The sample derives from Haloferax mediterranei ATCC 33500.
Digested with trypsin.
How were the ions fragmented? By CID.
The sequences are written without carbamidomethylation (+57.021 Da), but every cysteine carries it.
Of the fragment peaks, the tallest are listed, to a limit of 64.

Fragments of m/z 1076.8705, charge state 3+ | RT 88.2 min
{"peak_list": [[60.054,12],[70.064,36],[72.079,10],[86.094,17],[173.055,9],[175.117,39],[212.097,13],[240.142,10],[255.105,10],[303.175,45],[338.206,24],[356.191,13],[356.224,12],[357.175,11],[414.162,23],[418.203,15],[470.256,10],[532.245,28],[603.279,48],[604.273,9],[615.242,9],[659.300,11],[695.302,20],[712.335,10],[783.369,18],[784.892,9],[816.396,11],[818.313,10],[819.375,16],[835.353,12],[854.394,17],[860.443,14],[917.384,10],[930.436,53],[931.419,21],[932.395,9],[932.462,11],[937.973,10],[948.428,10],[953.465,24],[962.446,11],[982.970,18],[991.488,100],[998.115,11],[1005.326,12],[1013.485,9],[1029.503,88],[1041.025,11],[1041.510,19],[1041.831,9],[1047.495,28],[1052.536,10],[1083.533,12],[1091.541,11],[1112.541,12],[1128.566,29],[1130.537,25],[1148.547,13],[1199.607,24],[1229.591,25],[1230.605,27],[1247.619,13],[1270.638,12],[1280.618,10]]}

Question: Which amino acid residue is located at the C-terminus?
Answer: Arginine (R).

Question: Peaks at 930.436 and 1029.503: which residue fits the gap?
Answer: They sit 99.067 apart, and that matches valine (V) (residue mass 99.068).

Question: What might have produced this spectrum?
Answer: LDTFDNELVTVPNSDLANAAVVNNVANDQR
Probability correct: 99%
Runners-up: n/a

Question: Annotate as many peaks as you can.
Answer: 70.064 = Imm-P, 72.079 = Imm-V, 86.094 = Imm-L/I, 175.117 = y1, 303.175 = y2, 356.191 = int NAAV, 357.175 = int NEL, 414.162 = int PNSD, 418.203 = y3, 532.245 = y4, 603.279 = y5, 816.396 = y7, 818.313 = b7-NH3, 835.353 = b7, 930.436 = y8, 931.419 = b8-NH3, 948.428 = b8, 982.970 = y19-NH3 2+, 991.488 = y19 2+, 1029.503 = y9, 1041.025 = y20 2+, 1047.495 = b9, 1091.541 = y21 2+, 1128.566 = y10, 1130.537 = b10-H2O, 1148.547 = b10, 1199.607 = y11, 1229.591 = b11-H2O, 1230.605 = b11-NH3, 1247.619 = b11, 1270.638 = y12

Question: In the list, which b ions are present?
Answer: b7, b8, b9, b10 and b11.

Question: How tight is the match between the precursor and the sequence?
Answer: m/z (calc) = 1076.8638; error = +6.3 ppm.

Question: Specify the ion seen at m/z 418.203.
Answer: m/z 418.203 is assigned as y3, that is, the last 3 residues (DQR), charge 1+.

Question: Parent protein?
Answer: Mechanosensitive ion channel family protein (BM92_12150, M0IVM7), residues 153 to 182.